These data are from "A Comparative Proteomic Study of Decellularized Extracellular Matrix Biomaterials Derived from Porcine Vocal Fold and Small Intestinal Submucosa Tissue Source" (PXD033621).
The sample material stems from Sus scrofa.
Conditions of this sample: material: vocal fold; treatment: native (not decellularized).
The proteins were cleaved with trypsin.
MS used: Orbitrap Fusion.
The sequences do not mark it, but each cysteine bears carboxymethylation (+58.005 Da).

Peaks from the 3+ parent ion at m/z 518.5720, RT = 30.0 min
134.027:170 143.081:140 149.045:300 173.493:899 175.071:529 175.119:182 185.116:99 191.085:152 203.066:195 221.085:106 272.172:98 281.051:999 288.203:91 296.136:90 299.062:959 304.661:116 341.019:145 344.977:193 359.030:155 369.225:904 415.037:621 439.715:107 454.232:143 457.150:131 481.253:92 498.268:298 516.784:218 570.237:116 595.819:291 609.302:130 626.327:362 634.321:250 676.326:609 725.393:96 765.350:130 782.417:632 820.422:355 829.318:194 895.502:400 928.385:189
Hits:
- DSCSAHLGVQEPPR, 0.99
Chemical formula: C63H100N20O24S; Calculated monoisotopic mass: 1552.6940 Da; Explained intensity: 50%; Precursor neutral mass: 1552.694 Da
Peak identities:
| m/z | ion |
|---|---|
| 175.119 | y1 +R |
| 272.172 | y2 +P |
| 369.225 | y3 +P |
| 185.116 | y3++ |
| 498.268 | y4 +E |
| 626.327 | y5 +Q |
| 725.393 | y6 +V |
| 782.417 | y7 +G |
| 895.502 | y8 +L |
| 516.784 | y9++ +H |
| 595.819 | y11++ +SA |
| 676.326 | y12++ +C |
| 203.066 | b2 +DS |
| 829.318 | b8 |
| 928.385 | b9 +V |
| 609.302 | y5-NH3 |
| 304.661 | y5-H2O++ |
| 175.071 | a2 |
| 296.136 | int SAH |
| 454.232 | int VQEP |
| 457.150 | int CSAH |